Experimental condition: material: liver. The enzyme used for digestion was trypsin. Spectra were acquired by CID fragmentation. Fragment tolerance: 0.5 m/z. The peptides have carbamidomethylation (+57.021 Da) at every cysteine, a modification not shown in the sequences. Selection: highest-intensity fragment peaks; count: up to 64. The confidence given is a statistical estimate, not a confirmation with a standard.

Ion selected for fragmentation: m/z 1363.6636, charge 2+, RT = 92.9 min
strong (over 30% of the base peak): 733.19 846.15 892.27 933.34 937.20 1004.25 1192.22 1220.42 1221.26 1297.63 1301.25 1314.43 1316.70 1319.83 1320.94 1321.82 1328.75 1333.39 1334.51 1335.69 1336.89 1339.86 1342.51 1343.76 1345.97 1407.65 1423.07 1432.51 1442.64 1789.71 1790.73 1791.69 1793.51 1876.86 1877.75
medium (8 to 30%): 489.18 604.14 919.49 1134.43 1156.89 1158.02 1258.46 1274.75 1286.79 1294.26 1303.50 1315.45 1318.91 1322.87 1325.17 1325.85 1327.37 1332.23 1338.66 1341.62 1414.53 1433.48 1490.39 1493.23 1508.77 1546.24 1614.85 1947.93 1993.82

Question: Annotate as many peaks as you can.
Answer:
1789.71	y16
1333.39	y12
1790.73	y16 isotope
1220.42	y11
933.34	y8
1334.51	y12 isotope
1221.26	y11 isotope
733.19	y6
1876.86	y17
937.20	b9
1877.75	y17 isotope
846.15	y7
1432.51	y13
1004.25	y9
604.14	y5
1433.48	y13 isotope
1993.82	b19
489.18	y4
1947.93	y18
1156.89	y21++
1414.53	y13-H2O

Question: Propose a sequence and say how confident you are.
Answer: DQVAYSDASPFLVLSEASLEDLNSR
Chance of being right: 99%

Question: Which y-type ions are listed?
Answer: y4, y5, y6, y7, y8, y9, y11, y12, y13, y16, y17, y18 and y21.

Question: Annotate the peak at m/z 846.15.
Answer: m/z 846.15 = y7; the last 7 residues (LEDLNSR), charge 1+.

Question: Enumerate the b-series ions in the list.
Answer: b9 and b19.

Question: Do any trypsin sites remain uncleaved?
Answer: Missed cleavages: none.